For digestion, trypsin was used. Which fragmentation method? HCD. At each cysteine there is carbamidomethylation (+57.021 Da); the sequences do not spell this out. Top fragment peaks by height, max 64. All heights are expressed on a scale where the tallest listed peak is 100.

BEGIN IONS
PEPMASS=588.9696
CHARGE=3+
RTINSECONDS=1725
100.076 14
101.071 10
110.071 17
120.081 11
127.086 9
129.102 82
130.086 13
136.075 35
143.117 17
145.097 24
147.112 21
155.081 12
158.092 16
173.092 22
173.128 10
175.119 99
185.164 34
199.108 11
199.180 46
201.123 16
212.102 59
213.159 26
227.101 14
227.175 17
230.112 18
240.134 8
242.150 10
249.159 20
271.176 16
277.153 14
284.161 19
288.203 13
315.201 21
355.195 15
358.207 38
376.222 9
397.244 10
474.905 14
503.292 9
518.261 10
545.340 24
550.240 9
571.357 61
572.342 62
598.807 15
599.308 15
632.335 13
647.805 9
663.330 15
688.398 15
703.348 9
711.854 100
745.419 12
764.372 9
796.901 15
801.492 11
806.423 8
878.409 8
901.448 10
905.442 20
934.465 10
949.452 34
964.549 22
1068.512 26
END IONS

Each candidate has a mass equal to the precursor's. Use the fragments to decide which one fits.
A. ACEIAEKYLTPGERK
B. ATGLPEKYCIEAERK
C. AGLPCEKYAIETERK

B, that is, ATGLPEKYCIEAERK.

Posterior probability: 0.99
Peak assignments: {"129.102": "y1-H2O", "130.086": "y1-NH3", "136.075": "imm Y", "145.097": "a2", "147.112": "y1", "155.081": "b2-H2O", "173.092": "b2", "212.102": "b3-H2O", "230.112": "b3", "355.195": "internal PEK", "503.292": "y4", "518.261": "internal PEKY", "598.807": "y9++", "599.308": "y9++ 13C", "632.335": "y5", "663.330": "y10++", "711.854": "y11++", "745.419": "y6", "796.901": "y13++", "905.442": "y7", "1068.512": "y8"}